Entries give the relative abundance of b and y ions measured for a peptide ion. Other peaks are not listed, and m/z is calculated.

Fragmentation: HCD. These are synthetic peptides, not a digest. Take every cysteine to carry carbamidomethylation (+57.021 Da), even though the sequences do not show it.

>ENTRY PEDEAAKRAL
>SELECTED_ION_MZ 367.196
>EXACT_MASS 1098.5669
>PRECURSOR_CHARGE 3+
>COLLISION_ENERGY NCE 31
   ProductMz    Abundance   annotation
--------------------------------------
     132.102            9           y1
     203.139            2           y2
     227.103           22           b2
     244.171            5         y4²⁺
     279.690           15         y5²⁺
     315.208           24         y6²⁺
     342.130           47           b3
     359.240           38           y3
     379.730           17         y7²⁺
     437.243           25         y8²⁺
     471.172           34           b4
     487.335           87           y4
     501.764           27         y9²⁺
     542.209            8           b5
     558.372          100           y5
     629.409           74           y6
     758.452           28           y7
     873.479           11           y8

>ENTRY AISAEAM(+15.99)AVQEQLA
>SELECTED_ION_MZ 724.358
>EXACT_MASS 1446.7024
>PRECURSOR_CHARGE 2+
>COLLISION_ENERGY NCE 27
   ProductMz    Abundance   annotation
--------------------------------------
     185.128           46           b2
     203.139           89           y2
     272.160           17           b3
     331.198           19           y3
     472.240           19           b5
     543.277           25           b6
     588.299           30           y5
     690.313           41           b7
     761.350           65           b8
     860.418          100           b9
     988.477           49          b10
    1117.519           39          b11
    1245.578           29          b12

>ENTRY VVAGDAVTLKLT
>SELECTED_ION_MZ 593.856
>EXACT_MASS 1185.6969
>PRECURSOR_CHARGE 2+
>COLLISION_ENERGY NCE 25
   ProductMz    Abundance   annotation
--------------------------------------
     120.066            5           y1
     199.144           65           b2
     233.150           11           y2
     270.181           12           b3
     327.203            3           b4
     361.245           14           y3
     442.230            5           b5
     474.329            6           y4
     477.785            7        b10²⁺
     494.787            6        y10²⁺
     513.267           10           b6
     534.327            8        b11²⁺
     544.322            5        y11²⁺
     575.376           21           y5
     612.335            8           b7
     674.445           12           y6
     713.383            3           b8
     745.482            9           y7
     826.467            8           b9
     860.509            7           y8
     917.530           23           y9
     954.562            6          b10
     988.567          100          y10
    1067.646            5          b11
    1087.636            5          y11

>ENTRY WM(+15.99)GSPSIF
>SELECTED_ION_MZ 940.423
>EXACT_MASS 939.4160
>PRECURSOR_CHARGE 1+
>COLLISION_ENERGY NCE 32
   ProductMz    Abundance   annotation
--------------------------------------
     279.170           21           y2
     334.122           45           b2
     366.202            7           y3
     391.143           17           b3
     463.255          100           y4
     478.175           40           b4
     550.287            8           y5
     662.260            7           b6
     775.344            8           b7

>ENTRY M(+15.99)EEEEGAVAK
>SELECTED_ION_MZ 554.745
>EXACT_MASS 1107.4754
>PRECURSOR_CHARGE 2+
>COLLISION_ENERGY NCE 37
   ProductMz    Abundance   annotation
--------------------------------------
     147.113           72           y1
     218.150          100           y2
     277.085           41           b2
     317.218           47           y3
     388.255           11           y4
     406.128           29           b3
     445.277           68           y5
     535.170            3           b4
     574.320           41           y6
     703.362           46           y7
     792.272            4           b7
     832.405           57           y8
     961.447           17           y9

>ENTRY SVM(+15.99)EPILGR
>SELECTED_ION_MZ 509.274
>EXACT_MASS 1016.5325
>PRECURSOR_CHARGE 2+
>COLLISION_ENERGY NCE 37
   ProductMz    Abundance   annotation
--------------------------------------
     175.119            8           y1
     187.108           16           b2
     232.140            9           y2
     278.184            7         y5²⁺
     334.143            9           b3
     345.224           11           y3
     458.309            6           y4
     555.361          100           y5
     684.404           29           y6
     831.439           20           y7

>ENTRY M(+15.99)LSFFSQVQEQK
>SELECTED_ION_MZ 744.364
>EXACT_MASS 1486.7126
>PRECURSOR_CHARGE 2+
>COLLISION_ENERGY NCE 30
   ProductMz    Abundance   annotation
--------------------------------------
     147.113           12           y1
     261.127           99           b2
     275.171           14           y2
     348.159           35           b3
     404.214           13           y3
     495.227            5           b4
     497.254            2         y8²⁺
     532.273           34           y4
     614.304            7        y10²⁺
     631.341           27           y5
     642.296            5           b5
     729.328            5           b6
     759.400           16           y6
     846.432           77           y7
     857.386            2           b7
     956.455            3           b8
     993.500           75           y8
    1140.568           64           y9
    1227.600          100          y10
    1340.684            7          y11

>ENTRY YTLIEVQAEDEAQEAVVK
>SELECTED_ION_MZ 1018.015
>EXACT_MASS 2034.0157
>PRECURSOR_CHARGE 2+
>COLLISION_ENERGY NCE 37
   ProductMz    Abundance   annotation
--------------------------------------
     147.113           33           y1
     246.181           37           y2
     265.118          100           b2
     345.250           19           y3
     378.202           51           b3
     416.287           67           y4
     491.286           12           b4
     545.329           44           y5
     673.388           21           y6
     744.425           19           y7
     873.468           14           y8
     988.495           19           y9
    1117.537           19          y10
    1188.574           37          y11
    1316.633           12          y12

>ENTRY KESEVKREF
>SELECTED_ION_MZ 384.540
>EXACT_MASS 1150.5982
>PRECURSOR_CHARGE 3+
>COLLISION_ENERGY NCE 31
   ProductMz    Abundance   annotation
--------------------------------------
     166.086           12           y1
     258.145            4           b2
     290.166            4         y4²⁺
     339.700           31         y5²⁺
     345.177            4           b3
     447.738           24         y7²⁺
     451.230           47           y3
     474.219            4           b4
     512.259           22         y8²⁺
     579.325          100           y4
     678.393           39           y5
     807.436           21           y6
     894.468            8           y7

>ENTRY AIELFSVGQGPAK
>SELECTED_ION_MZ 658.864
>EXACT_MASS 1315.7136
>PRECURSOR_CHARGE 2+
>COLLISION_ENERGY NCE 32
   ProductMz    Abundance   annotation
--------------------------------------
     147.113            6           y1
     185.128           95           b2
     218.150            2           y2
     314.171           87           b3
     315.203           18           y3
     372.224           45           y4
     427.255           18           b4
     445.740            2         y9²⁺
     500.283            9           y5
     557.304           81           y6
     574.324            2           b5
     656.373           33           y7
     743.405          100           y8
     890.473          100           y9
    1003.557           39          y10
    1132.600           34          y11

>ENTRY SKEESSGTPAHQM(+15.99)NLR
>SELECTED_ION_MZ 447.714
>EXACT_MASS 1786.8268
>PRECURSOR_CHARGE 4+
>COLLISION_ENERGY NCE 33
   ProductMz    Abundance   annotation
--------------------------------------
     175.119           10           y1
     216.134           14           b2
     281.129            2         b5²⁺
     288.203            3           y2
     328.168           18         y8³⁺
     339.174            4         y5²⁺
     345.177            7           b3
     402.246            8           y3
     407.703           46         y6²⁺
     443.222           19         y7²⁺
     474.219            9           b4
     491.748          100         y8²⁺
     542.272            8         y9²⁺
     549.281            9           y4
     556.254            1        b11²⁺
     561.251            5           b5
     570.783            9        y10²⁺
     648.284            2           b6
     677.340           18           y5
     705.305            7           b7
     814.399           12           y6
     885.436            6           y7
     982.489            3           y8